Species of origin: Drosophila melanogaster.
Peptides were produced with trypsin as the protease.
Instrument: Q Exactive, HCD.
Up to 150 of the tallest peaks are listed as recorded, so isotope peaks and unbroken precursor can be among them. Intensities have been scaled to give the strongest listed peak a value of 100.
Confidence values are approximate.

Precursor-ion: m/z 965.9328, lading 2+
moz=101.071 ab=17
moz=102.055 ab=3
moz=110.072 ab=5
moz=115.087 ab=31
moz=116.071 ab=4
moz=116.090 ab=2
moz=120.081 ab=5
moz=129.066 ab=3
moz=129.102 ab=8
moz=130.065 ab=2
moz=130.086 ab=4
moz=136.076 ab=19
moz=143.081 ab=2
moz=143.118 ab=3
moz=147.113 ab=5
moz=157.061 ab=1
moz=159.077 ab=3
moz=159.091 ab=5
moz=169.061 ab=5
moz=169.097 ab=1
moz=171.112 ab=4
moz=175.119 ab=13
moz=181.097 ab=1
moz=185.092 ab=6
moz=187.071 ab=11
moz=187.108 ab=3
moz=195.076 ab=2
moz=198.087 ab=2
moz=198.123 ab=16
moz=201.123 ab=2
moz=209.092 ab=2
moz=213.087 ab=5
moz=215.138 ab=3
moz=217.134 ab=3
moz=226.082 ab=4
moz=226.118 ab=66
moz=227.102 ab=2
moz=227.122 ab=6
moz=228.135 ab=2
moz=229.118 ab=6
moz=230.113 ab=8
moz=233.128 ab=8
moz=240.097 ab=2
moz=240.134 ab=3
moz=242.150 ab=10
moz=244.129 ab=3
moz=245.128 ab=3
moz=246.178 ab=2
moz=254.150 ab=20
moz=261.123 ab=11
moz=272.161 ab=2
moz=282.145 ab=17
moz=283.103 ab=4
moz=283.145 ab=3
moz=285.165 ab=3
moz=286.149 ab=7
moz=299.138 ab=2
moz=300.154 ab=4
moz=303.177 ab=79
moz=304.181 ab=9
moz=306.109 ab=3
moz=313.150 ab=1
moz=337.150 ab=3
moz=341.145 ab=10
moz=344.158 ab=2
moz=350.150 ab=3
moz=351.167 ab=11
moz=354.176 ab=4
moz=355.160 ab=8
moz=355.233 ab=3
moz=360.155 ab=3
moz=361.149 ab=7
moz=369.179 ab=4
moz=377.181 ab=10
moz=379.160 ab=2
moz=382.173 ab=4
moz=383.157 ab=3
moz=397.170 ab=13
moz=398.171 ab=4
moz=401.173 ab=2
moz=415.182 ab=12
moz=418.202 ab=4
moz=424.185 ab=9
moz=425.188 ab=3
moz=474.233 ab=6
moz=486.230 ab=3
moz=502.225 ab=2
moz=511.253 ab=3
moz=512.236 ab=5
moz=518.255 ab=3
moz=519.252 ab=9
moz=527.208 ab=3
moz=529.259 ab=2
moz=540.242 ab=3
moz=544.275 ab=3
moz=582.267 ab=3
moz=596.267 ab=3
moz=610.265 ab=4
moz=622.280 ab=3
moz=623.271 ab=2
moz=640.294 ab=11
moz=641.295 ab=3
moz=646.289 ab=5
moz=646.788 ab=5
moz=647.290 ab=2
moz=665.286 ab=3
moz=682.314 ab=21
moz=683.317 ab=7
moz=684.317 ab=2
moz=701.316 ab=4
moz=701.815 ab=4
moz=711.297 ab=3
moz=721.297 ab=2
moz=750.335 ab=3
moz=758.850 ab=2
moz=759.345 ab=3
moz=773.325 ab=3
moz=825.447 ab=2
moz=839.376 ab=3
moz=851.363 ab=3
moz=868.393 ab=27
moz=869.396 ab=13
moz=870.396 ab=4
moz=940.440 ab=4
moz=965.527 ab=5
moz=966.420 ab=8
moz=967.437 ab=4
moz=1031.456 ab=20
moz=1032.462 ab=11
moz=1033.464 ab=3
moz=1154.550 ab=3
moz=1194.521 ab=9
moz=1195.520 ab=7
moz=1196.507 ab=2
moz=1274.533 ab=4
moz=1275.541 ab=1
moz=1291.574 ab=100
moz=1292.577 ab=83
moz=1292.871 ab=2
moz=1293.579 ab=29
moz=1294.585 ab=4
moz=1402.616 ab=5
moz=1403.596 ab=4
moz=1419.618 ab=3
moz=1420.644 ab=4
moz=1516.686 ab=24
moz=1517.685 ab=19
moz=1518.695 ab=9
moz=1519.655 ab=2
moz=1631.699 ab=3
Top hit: EGIDPQPYYWYTDQR (prob. 99%)
Monoisotopic mass: 1929.8533 Da
Precursor error: -1.2 ppm
Cleavages seen: 13 of 14
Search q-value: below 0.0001
Observed mass: 1929.851 Da
Peaks accounted for: 101.07 = immonium Q, 102.06 = a1, 136.08 = immonium Y, 143.12 = int GI-28, 159.08 = a2, 159.09 = immonium W, 169.06 = b2-18, 171.11 = int GI, 175.12 = y1, 185.09 = int DP-28, 187.07 = b2, 198.12 = int PQ-28, 201.12 = int ID-28, 213.09 = int DP, 226.12 = int PQ, 227.12 = int PQ 13C, 229.12 = int ID, 233.13 = int PY-28, 261.12 = int PY, 272.16 = a3, 282.15 = b3-18, 283.15 = b3-18 13C, 285.17 = y2-18, 286.15 = y2-17, 300.15 = b3, 303.18 = y2, 304.18 = y2 13C, 341.15 = int DPQ, 350.15 = int YW, 397.17 = b4-18, 398.17 = b4-18 13C, 401.17 = y3-17, 415.18 = b4, 418.20 = y3, 424.19 = int PYY, 425.19 = int PYY 13C, 502.23 = y4-17, 512.24 = b5, 519.25 = y4, 610.27 = int PYYW, 622.28 = b6-18, 623.27 = b6-17, 640.29 = b6, 641.30 = b6 13C, 646.29 = y9^2+, 646.79 = y9^2+ 13C, 647.29 = y9^2+ 13C2, 665.29 = y5-17, 682.31 = y5, 683.32 = y5 13C, 684.32 = y5 13C2, 701.32 = y10-18^2+, 701.82 = y10-18^2+ 13C, 750.34 = y11-17^2+, 758.85 = y11^2+, 759.35 = y11^2+ 13C, 773.33 = int PYYWY, 851.36 = y6-17, 868.39 = y6, 869.40 = y6 13C, 870.40 = y6 13C2, 1031.46 = y7, 1032.46 = y7 13C, 1033.46 = y7 13C2, 1194.52 = y8, 1195.52 = y8 13C, 1291.57 = y9, 1292.58 = y9 13C, 1293.58 = y9 13C2, 1294.59 = y9 13C3, 1402.62 = y10-17, 1516.69 = y11, 1517.69 = y11 13C, 1518.70 = y11 13C2, 1631.70 = y12